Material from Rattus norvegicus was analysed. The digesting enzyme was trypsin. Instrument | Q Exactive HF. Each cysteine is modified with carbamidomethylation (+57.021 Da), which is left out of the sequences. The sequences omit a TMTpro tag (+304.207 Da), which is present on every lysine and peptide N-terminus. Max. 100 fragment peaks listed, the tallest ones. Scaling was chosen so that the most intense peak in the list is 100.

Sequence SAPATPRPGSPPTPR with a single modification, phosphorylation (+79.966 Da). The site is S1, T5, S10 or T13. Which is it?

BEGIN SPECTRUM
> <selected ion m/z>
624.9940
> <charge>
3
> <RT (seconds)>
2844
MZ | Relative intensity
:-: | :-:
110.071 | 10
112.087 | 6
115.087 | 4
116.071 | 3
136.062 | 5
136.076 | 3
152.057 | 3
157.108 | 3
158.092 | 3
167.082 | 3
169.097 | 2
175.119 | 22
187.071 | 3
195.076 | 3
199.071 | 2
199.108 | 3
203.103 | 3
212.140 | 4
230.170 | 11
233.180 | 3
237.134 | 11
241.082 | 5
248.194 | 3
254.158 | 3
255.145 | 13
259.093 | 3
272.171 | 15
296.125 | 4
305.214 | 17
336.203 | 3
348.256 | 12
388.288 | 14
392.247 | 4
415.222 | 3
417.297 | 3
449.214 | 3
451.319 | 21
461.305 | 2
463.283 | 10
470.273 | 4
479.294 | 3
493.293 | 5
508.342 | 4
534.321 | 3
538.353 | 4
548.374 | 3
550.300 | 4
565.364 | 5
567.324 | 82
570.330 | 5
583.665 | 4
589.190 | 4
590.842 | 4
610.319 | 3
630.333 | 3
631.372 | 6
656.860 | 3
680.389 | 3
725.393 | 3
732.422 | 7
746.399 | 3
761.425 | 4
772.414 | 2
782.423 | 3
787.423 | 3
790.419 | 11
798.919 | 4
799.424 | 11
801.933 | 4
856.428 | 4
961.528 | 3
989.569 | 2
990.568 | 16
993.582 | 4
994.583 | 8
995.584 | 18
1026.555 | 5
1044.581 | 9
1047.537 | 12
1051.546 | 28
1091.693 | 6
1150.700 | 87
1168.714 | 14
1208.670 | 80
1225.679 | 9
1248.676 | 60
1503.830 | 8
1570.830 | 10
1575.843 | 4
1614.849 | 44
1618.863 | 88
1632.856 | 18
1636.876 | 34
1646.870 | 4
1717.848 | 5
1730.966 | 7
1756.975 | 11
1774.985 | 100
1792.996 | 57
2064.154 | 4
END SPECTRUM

SAPATPRPGS(+79.97)PPTPR, modified at S10. y4 at 470.273 and y5 at 567.324 can be matched with the modification on S10, but not with it on T13. A fit to b7^2+ at 493.293, b9^2+ at 570.330 and b5 at 732.422 is obtained with S10 and not with T5. Evidence: b2 at 463.283, b4 at 631.372 and b5 at 732.422. Fits S10. Does not fit S1.

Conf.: confident, 99%
Identified fragments:
| m/z | ion |
|---|---|
| 175.119 | y1 +R |
| 272.171 | y2 +P |
| 470.273 | y4 +PT |
| 567.324 | y5 +P |
| 392.247 | b1 +S |
| 463.283 | b2 +A |
| 631.372 | b4 +PA |
| 732.422 | b5 +T |
| 493.293 | b7^2+ +PR |
| 570.330 | b9^2+ +PG |
| 157.108 | y1-H2O |
| 158.092 | y1-NH3 |
| 255.145 | y2-NH3 |
| 550.300 | y5-NH3 |
| 790.419 | y8-H3PO4 |
| 656.860 | y13-H3PO4^2+ |
| 1208.670 | b10-H3PO4 |
| 1503.830 | b13-H3PO4 |
| 112.087 | imm(R-NH3) |
| 305.214 | intact tag |